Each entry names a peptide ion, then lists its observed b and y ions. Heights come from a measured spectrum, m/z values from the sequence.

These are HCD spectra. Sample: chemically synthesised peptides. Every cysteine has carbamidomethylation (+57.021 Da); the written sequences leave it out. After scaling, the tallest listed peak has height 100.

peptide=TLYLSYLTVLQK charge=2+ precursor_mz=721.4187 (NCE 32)
147.113 / 12 <y1+>
215.139 / 100 <b2+>
275.171 / 15 <y2+>
378.202 / 59 <b3+>
388.255 / 33 <y3+>
487.324 / 16 <y4+>
491.286 / 5 <b4+>
578.318 / 4 <b5+>
588.372 / 25 <y5+>
614.353 / 2 <y10++>
701.456 / 30 <y6+>
741.382 / 2 <b6+>
854.466 / 1 <b7+>
864.519 / 42 <y7+>
951.551 / 67 <y8+>
1064.635 / 28 <y9+>
1227.698 / 25 <y10+>

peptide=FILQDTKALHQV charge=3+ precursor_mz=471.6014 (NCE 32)
118.086 / 13 <y1+>
246.145 / 49 <y2+>
261.160 / 55 <b2+>
348.214 / 4 <y6++>
374.244 / 4 <b3+>
383.204 / 67 <y3+>
398.737 / 21 <y7++>
456.251 / 9 <y8++>
496.288 / 16 <y4+>
520.280 / 33 <y9++>
567.325 / 50 <y5+>
576.822 / 100 <y10++>
633.364 / 14 <y11++>
695.420 / 21 <y6+>
796.468 / 32 <y7+>
911.495 / 88 <y8+>
1039.553 / 15 <y9+>

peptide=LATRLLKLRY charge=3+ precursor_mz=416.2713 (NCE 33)
182.081 / 9 <y1+>
185.128 / 3 <b2+>
338.182 / 2 <y2+>
442.277 / 3 <b4+>
451.266 / 7 <y3+>
481.319 / 2 <y7++>
531.843 / 32 <y8++>
555.361 / 3 <b5+>
567.361 / 100 <y9++>
579.361 / 8 <y4+>
692.445 / 2 <y5+>
796.540 / 1 <b7+>
805.529 / 4 <y6+>

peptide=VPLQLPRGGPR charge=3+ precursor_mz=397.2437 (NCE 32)
175.119 / 14 <y1+>
197.128 / 4 <b2+>
272.172 / 3 <y2+>
320.188 / 6 <y6++>
376.730 / 10 <y7++>
386.215 / 5 <y4+>
440.759 / 58 <y8++>
497.301 / 100 <y9++>
545.828 / 75 <y10++>
639.369 / 2 <y6+>

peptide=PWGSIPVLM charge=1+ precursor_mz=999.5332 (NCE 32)
263.142 / 25 <y2+>
284.139 / 61 <b2+>
341.161 / 43 <b3+>
428.193 / 100 <b4+>
459.264 / 73 <y4+>
541.277 / 32 <b5+>

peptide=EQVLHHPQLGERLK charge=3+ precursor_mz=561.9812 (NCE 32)
147.113 / 11 <y1+>
258.108 / 31 <b2+>
357.177 / 9 <b3+>
470.782 / 100 <y8++>
485.249 / 2 <b8++>
539.312 / 44 <y9++>
602.362 / 40 <y5+>
607.320 / 4 <b5+>
607.841 / 53 <y10++>
664.383 / 56 <y11++>
713.917 / 80 <y12++>
715.446 / 47 <y6+>
744.379 / 11 <b6+>
769.415 / 9 <b13++>
843.505 / 13 <y7+>
940.557 / 91 <y8+>
1077.616 / 18 <y9+>

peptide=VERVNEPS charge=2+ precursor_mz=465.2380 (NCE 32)
106.050 / 5 <y1+>
203.103 / 89 <y2+>
229.118 / 4 <b2+>
299.669 / 5 <b5++>
364.190 / 4 <b6++>
385.219 / 11 <b3+>
484.288 / 4 <b4+>
598.331 / 31 <b5+>
701.358 / 7 <y6+>
727.373 / 100 <b6+>
830.400 / 7 <y7+>

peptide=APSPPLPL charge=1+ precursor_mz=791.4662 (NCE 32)
169.097 / 4 <b2+>
229.155 / 15 <y2+>
256.129 / 3 <b3+>
342.239 / 2 <y3+>
353.182 / 7 <b4+>
439.292 / 3 <y4+>
450.235 / 5 <b5+>
536.344 / 100 <y5+>
563.319 / 41 <b6+>
623.376 / 4 <y6+>
660.372 / 1 <b7+>
720.429 / 2 <y7+>

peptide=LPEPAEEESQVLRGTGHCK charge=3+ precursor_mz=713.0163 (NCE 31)
147.113 / 3 <y1+>
211.144 / 20 <b2+>
307.143 / 11 <y2+>
340.187 / 19 <b3+>
444.202 / 1 <y3+>
501.224 / 2 <y4+>
621.822 / 6 <y11++>
659.293 / 3 <y6+>
686.344 / 5 <y12++>
750.865 / 11 <y13++>
815.394 / 16 <y7+>
850.905 / 15 <y15++>
899.431 / 100 <y16++>
915.953 / 3 <b17++>
928.478 / 1 <y8+>
963.952 / 14 <y17++>
1012.479 / 8 <y18++>

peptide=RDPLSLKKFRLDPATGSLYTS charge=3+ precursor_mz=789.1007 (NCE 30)
106.050 / 2 <y1+>
207.098 / 41 <y2+>
272.135 / 28 <b2+>
370.161 / 9 <y3+>
469.793 / 2 <b8++>
543.327 / 1 <b9++>
569.304 / 2 <b5+>
621.378 / 3 <b10++>
677.919 / 3 <b11++>
682.388 / 4 <b6+>
735.433 / 100 <b12++>
783.959 / 1 <b13++>
810.483 / 4 <b7+>
819.478 / 14 <b14++>
870.002 / 6 <b15++>
896.436 / 4 <y9+>
898.513 / 9 <b16++>
942.029 / 28 <b17++>
942.515 / 30 <y17++>
998.571 / 74 <b18++>
999.057 / 72 <y18++>
1080.102 / 34 <b19++>
1469.859 / 1 <b12+>

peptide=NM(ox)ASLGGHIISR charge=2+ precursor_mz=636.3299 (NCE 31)
175.119 / 9 <y1+>
262.086 / 74 <b2+>
262.151 / 20 <y2+>
333.123 / 23 <b3+>
370.214 / 4 <y7++>
375.235 / 20 <y3+>
420.155 / 14 <b4+>
426.756 / 6 <y8++>
470.272 / 9 <y9++>
488.319 / 12 <y4+>
505.791 / 13 <y10++>
579.308 / 11 <y11++>
625.378 / 10 <y5+>
682.399 / 21 <y6+>
739.421 / 100 <y7+>
784.341 / 6 <b8+>
852.505 / 51 <y8+>
897.425 / 5 <b9+>
939.537 / 86 <y9+>
1010.574 / 96 <y10+>